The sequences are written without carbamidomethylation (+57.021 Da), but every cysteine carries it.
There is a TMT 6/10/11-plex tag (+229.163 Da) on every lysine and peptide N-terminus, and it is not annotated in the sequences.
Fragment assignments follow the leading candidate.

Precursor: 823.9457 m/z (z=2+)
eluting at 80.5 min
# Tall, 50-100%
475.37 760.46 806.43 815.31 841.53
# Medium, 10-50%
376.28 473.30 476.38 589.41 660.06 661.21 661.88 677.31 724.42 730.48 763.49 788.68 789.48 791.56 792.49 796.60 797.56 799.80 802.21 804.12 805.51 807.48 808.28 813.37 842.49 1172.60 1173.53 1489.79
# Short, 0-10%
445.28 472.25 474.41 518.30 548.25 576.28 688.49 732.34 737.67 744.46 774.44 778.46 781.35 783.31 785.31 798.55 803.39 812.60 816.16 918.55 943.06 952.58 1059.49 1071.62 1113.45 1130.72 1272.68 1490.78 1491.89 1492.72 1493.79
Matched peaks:
376.28: y_1 +K
475.37: y_2 +V
744.46: y_5 +GPD
841.53: y_6 +P
1071.62: y_8 +TE
445.28: b_2 +SQ
576.28: b_3 +M
677.31: b_4 +T
806.43: b_5 +E
1172.60: b_9
952.58: y_7-H2O
548.25: a_3
778.46: a_5
815.31: prec-H2O++
476.38: y_2 M+1
807.48: b_5 M+1
842.49: y_6 M+1
1173.53: b_9 M+1
Candidate: SQMTEPGPDVK, high, 99%
Mass error: +1.1 ppm
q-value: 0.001
From protein: Protein IMPACT (IMPACT, Q9P2X3)
Organism: Homo sapiens

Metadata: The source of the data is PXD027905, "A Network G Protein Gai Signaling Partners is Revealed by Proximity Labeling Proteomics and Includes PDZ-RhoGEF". Species of origin: Homo sapiens. Enzyme used for proteolysis: trypsin. MS instrument: Orbitrap Fusion | fragmentation: CID. Fragment tolerance: 0.5 m/z.